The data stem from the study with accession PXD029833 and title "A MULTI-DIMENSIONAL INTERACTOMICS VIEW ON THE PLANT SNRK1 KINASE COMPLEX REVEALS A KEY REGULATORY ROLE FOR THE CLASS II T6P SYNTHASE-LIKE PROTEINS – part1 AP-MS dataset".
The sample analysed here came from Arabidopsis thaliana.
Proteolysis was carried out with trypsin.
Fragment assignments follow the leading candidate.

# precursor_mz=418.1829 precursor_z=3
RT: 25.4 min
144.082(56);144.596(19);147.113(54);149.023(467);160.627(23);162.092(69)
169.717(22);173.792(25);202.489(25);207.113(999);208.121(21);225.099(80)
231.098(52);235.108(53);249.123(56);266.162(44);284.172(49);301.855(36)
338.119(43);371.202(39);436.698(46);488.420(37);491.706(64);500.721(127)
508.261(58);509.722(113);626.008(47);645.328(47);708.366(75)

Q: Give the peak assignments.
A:
207.113,a_2
500.721,y_8-18^2
509.722,y_8^2
225.099,internal-HS
508.261,y_4
147.113,y_1
235.108,b_2
284.172,y_2
645.328,y_5
266.162,y_2-18
371.202,y_3

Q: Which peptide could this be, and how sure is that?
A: SFEEDHHSHK, high, 99%

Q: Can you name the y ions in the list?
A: y1, y2, y3, y4, y5 and y8.

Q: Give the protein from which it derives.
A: Zinc finger CCCH domain-containing protein 17 (At2g02160, Q9ZUM0), residues 508 to 517; the same sequence is also encoded elsewhere (other genes: 4).

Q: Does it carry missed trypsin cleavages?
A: The peptide contains none.